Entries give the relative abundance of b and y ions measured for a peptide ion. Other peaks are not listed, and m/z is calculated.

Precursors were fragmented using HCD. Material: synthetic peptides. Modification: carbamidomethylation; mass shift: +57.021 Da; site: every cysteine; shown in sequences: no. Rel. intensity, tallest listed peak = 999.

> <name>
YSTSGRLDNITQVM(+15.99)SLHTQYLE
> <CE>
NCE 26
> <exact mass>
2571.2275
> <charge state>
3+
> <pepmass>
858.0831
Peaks
148.0604;310 [y1]
251.1026;52 [b2]
261.1445;378 [y2]
424.2078;66 [y3]
497.7331;42 [b9++]
552.2664;14 [y4]
554.2751;61 [b10++]
604.7990;94 [b11++]
652.3049;17 [b6]
653.3141;21 [y5]
668.8282;115 [b12++]
718.3624;69 [b13++]
790.3730;50 [y6]
791.8801;47 [b14++]
835.3961;21 [b15++]
880.4159;58 [b8]
903.4570;17 [y7]
960.4677;73 [b17++]
960.9722;77 [y16++]
990.4891;67 [y8]
994.4589;93 [b9]
1010.9915;99 [b18++]
1039.0228;13 [y17++]
1067.5334;52 [y18++]
1075.0208;714 [b19++]
1107.5430;147 [b10]
1111.0496;39 [y19++]
1137.5245;110 [y9]
1156.5524;999 [b20++]
1161.5734;34 [y20++]
1205.0894;54 [y21++]
1208.5906;70 [b11]
1213.0945;222 [b21++]
1236.5929;78 [y10]
1336.6492;56 [b12]
1364.6515;43 [y11]
1435.7175;22 [b13]
1465.6991;26 [y12]
1782.8690;19 [b16]

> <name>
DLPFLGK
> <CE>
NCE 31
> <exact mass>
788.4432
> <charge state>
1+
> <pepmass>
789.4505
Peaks
204.1343;95 [y2]
317.2183;291 [y3]
326.1711;128 [b3]
473.2395;328 [b4]
561.3395;999 [y5]
586.3235;247 [b5]
674.4236;341 [y6]

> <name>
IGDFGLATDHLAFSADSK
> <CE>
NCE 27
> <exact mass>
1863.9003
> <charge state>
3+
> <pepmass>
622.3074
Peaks
147.1128;21 [y1]
171.1128;153 [b2]
234.1448;190 [y2]
286.1397;201 [b3]
349.1718;22 [y3]
420.2089;14 [y4]
433.2082;29 [b4]
488.2484;29 [y9++]
490.2296;53 [b5]
507.2409;51 [y5]
514.2458;14 [b10++]
545.7618;16 [y10++]
570.7878;8 [b11++]
596.2856;67 [y11++]
603.3137;22 [b6]
631.8042;217 [y12++]
654.3093;49 [y6]
674.3508;12 [b7]
679.8406;6 [b13++]
688.3463;104 [y13++]
716.8570;433 [y14++]
725.3464;107 [y7]
790.3912;307 [y15++]
816.3887;19 [b16++]
838.4305;38 [y8]
847.9047;350 [y16++]
876.4154;999 [y17++]
890.4254;6 [b9]
975.4894;31 [y9]
1027.4844;31 [b10]
1090.5164;25 [y10]
1191.5641;45 [y11]
1211.6055;8 [b12]
1262.6012;57 [y12]

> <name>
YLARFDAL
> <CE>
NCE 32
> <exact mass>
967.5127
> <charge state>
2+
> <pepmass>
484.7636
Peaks
132.1019;196 [y1]
203.1390;58 [y2]
277.1547;79 [b2]
383.6978;11 [b6++]
504.2929;38 [b4]
621.3355;63 [y5]
651.3613;10 [b5]
692.3726;999 [y6]
766.3882;417 [b6]
805.4567;416 [y7]
837.4254;186 [b7]

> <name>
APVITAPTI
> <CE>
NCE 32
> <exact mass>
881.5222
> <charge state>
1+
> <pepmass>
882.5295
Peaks
132.1019;3 [y1]
169.0972;344 [b2]
233.1496;136 [y2]
268.1656;999 [b3]
330.2024;882 [y3]
381.2496;311 [b4]
401.2395;183 [y4]
482.2973;426 [b5]
502.2871;14 [y5]
553.3344;265 [b6]
615.3712;14 [y6]
650.3872;17 [b7]
751.4349;12 [b8]

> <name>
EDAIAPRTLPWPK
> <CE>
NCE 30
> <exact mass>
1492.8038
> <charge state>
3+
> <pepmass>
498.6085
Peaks
147.1128;44 [y1]
244.1656;497 [y2]
245.0768;53 [b2]
264.1525;5 [y4++]
316.1139;17 [b3]
430.2449;13 [y3]
449.2689;13 [y7++]
497.7953;329 [y8++]
527.2977;58 [y4]
533.3138;999 [y9++]
589.8558;241 [y10++]
625.3744;193 [y11++]
682.8879;58 [y12++]
741.4294;5 [y6]
994.5833;15 [y8]
1065.6204;7 [y9]